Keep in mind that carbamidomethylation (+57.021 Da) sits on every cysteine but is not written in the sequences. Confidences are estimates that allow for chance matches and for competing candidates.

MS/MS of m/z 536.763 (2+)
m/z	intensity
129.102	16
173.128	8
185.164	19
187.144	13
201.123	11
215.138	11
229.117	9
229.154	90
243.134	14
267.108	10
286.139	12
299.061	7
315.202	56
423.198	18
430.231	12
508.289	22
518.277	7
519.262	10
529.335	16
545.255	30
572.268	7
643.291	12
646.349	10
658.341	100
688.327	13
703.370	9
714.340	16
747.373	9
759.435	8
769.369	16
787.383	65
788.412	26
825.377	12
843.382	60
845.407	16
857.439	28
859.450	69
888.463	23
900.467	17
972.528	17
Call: GDLELDDPAK
Probability correct: 99%
Mods: none; Calculated monoisotopic mass: 1071.5084 Da; Matched intensity: 37%; Bond coverage: 6 of 9; Precursor neutral mass: 1071.511 Da; Order not shown by the fragments: G1-D2, P8-K10
Annotation:
* 315.202 = y3
* 430.231 = y4
* 545.255 = y5
* 658.341 = y6
* 787.383 = y7
* 900.467 = y8
* 286.139 = b3
* 643.291 = b6
* 129.102 = y1-18
* 201.123 = y2-17
* 769.369 = y7-18

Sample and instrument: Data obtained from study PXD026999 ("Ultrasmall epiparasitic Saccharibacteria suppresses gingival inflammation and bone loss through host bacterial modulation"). The specimen is from Schaalia odontolytica. The study asks how association with the ultrasmall epibiont Saccharibacteria (TM7) changes its host bacterium Schaalia odontolytica XH001 and its ability to induce periodontal inflammation. Cell wall proteomes of XH001 cultures with and without the TM7 epibiont (5 biological replicates each) were compared by nanoLC-MS/MS. Conditions of this sample: material: cell wall; medium: brain heart infusion (BHI) broth; time: 24 h growth; extract: mutanolysin-released cell wall proteins. The enzyme used for digestion was trypsin. Instrument: Orbitrap Fusion.